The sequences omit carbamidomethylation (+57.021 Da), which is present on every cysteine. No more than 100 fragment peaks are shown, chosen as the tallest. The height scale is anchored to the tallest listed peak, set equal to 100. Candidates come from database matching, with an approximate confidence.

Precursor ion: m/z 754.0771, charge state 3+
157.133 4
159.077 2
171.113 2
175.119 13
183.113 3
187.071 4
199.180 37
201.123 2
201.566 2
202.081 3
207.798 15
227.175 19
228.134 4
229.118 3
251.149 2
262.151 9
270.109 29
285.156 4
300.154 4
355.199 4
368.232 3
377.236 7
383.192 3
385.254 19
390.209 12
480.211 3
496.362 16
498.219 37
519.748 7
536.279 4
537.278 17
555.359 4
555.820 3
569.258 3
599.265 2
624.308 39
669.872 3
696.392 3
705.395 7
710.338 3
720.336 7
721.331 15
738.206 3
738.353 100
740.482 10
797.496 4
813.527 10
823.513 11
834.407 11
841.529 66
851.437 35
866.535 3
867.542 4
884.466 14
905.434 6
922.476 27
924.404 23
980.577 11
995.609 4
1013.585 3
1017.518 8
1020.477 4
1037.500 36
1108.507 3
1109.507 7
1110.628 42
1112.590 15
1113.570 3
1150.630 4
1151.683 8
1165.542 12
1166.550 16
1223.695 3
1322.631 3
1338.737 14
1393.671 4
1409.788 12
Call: LILRPFTPGDLDALNSFQSR [very high, 99%]
PTMs: none
Monoisotopic mass: 2259.2012 Da
Error: +3.7 ppm
Backbone bonds with an ion: 17 of 19
From protein: Acetyltransferase (RAM_32190, A0A9R0P223)
Organism: Amycolatopsis mediterranei
Precursor neutral mass: 2259.209 Da
Peak identities: 738.353 (y6), 841.529 (b7), 1110.628 (b10), 624.308 (y5), 498.219 (internal PGDLD), 199.180 (a2), 1037.500 (y9), 851.437 (y7), 270.109 (internal PGD), 922.476 (y8), 227.175 (b2), 537.278 (y4), 496.362 (b4), 721.331 (y6-NH3), 1338.737 (b12), 175.119 (y1), 1409.788 (b13), 390.209 (y3), 823.513 (b7-H2O), 834.407 (y15²⁺), 740.482 (b6), 262.151 (y2), 1017.518 (y18²⁺), 705.395 (b13²⁺), 720.336 (y6-H2O), 905.434 (y8-NH3), 228.134 (internal LN), 300.154 (internal LDA), 1020.477 (y9-NH3), 995.609 (b9), 187.071 (internal DA), 229.118 (internal DL), 383.192 (internal PGDL), 669.872 (b12²⁺), 202.081 (internal NS), 1223.695 (b11), 555.820 (b10²⁺), 1322.631 (y12), 696.392 (b13-H2O²⁺), 710.338 (y13²⁺), 569.258 (internal PGDLDA), 159.077 (internal DA-CO), 201.123 (internal DL-CO)
Probably co-isolated: HLDGISDADIAGLNIPTGIPLR, charge 3, m/z 753.41; its peaks: 251.149 (b2), 385.254 (y3), 536.279 (b5), 555.359 (y5), 924.404 (b9), 1165.542 (b12)

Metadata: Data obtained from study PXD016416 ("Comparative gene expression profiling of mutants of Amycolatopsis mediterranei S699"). This sample is of Amycolatopsis mediterranei S699 origin. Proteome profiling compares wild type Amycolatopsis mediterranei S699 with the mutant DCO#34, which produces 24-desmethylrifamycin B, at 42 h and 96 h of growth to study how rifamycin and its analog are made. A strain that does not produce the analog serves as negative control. Recorded for this sample: material: cells. The protease here was trypsin. Instrument | Q Exactive.